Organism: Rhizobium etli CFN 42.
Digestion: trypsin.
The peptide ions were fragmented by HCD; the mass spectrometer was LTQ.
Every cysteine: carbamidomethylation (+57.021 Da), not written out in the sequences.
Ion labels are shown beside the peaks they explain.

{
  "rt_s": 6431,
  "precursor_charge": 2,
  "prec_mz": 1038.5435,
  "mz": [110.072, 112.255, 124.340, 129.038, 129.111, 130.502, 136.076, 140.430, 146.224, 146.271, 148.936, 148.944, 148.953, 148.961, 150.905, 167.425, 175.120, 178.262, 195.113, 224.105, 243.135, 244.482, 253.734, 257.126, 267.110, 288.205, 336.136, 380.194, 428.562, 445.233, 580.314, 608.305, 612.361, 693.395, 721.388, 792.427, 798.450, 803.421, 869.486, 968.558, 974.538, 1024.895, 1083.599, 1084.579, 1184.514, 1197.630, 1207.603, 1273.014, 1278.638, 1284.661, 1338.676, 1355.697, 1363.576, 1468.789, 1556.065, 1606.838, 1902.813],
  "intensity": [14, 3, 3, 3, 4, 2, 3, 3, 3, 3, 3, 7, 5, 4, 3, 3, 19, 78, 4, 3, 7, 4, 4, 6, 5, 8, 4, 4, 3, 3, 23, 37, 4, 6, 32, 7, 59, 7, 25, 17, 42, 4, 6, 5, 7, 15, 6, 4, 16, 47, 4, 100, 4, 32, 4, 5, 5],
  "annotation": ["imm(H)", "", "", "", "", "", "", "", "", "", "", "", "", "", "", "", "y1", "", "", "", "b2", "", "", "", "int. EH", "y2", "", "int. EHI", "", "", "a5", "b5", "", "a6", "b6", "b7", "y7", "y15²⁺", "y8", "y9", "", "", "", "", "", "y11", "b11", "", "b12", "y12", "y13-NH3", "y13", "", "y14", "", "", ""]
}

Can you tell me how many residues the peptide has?
19 residues.

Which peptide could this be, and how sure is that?
LEVEHIASNDVAPGVQEIR (secure)

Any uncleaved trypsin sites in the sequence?
Zero.